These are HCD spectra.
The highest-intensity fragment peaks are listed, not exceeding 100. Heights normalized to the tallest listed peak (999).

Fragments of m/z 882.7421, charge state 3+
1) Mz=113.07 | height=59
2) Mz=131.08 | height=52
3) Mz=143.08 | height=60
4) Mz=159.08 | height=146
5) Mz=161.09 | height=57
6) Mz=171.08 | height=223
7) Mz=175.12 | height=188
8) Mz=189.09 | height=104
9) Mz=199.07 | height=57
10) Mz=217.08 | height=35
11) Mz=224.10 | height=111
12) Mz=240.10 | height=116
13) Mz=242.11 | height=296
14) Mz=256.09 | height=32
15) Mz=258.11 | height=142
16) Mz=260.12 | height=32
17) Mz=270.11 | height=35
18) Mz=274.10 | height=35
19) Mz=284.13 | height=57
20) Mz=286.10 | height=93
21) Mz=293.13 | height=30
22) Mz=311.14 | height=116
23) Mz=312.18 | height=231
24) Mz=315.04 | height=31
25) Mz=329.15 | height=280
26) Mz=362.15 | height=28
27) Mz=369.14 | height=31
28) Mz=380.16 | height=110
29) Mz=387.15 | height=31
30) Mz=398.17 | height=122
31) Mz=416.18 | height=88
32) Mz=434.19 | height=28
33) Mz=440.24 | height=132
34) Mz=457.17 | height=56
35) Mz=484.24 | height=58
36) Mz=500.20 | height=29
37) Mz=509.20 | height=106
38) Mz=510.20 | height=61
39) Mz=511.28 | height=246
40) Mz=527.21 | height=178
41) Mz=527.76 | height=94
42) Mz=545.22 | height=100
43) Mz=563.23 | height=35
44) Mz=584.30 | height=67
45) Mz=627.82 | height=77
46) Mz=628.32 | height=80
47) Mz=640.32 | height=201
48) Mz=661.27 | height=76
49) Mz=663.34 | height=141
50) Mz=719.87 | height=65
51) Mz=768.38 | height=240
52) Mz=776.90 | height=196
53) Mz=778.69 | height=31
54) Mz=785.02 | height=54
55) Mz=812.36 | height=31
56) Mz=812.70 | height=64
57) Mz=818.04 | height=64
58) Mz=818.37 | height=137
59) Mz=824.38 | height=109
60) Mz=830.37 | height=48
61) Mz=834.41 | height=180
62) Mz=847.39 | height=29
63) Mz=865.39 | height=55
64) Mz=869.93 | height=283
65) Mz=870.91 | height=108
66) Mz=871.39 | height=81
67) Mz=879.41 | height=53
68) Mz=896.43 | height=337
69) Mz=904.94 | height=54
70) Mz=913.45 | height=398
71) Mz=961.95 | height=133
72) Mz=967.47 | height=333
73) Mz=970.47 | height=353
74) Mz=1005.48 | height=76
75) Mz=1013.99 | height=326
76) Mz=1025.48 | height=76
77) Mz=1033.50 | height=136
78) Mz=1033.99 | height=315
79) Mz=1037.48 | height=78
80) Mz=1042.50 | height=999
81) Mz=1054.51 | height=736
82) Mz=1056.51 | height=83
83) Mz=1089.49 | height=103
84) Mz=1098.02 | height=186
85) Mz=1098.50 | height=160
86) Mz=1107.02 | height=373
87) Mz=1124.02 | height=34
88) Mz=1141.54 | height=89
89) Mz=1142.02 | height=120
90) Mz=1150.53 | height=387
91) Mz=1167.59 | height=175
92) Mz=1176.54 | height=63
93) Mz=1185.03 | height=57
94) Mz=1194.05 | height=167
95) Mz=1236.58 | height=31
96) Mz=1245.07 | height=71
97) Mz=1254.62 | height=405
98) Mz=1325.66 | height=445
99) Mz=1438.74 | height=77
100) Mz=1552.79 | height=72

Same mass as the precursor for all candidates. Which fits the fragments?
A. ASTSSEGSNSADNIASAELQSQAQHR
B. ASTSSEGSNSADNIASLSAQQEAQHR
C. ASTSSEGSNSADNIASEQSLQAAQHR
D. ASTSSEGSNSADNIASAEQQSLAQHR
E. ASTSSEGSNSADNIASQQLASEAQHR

The answer is B, ASTSSEGSNSADNIASLSAQQEAQHR. The number of matched b and y ions is 27 for A, 34 for B, 27 for C, 27 for D and 28 for E.

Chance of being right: 99%
Assignments:
1042.50 y20²⁺
1054.51 y9
1325.66 y12
1254.62 y11
913.45 y17²⁺
1150.53 y22²⁺
1107.02 y21²⁺
970.47 y18²⁺
896.43 y7
967.47 y8
1013.99 y19²⁺
1033.99 y20-NH3²⁺
242.11 b3-H2O
869.93 y16²⁺
329.15 b4-H2O
511.28 y4
768.38 y6
312.18 y2
171.08 internal ST-H2O
640.32 y5
776.90 y14²⁺
175.12 y1
1098.02 y21-H2O²⁺
834.41 y15²⁺
1167.59 y10
1194.05 y23²⁺
1098.50 y21-NH3²⁺
159.08 b2
258.11 internal QE
663.34 y12²⁺
1033.50 y20-H2O²⁺
961.95 y18-NH3²⁺
440.24 y3
1142.02 y22-NH3²⁺
240.10 internal QE-H2O
189.09 internal ST
545.22 b6-H2O
527.76 y9²⁺
1141.54 y22-H2O²⁺
416.18 b5-H2O
628.32 y11²⁺ iso1
1037.48 y9-NH3
1438.74 y13
627.82 y11²⁺
1005.48 y19-NH3²⁺
1552.79 y14
584.30 y10²⁺
719.87 y13²⁺
484.24 y8²⁺
161.09 internal ST-CO
199.07 internal SE-H2O
1185.03 y23-H2O²⁺
879.41 y7-NH3
131.08 a2
274.10 internal SEG
217.08 internal SE
563.23 b6
256.09 internal SEG-H2O
260.12 b3
434.19 b5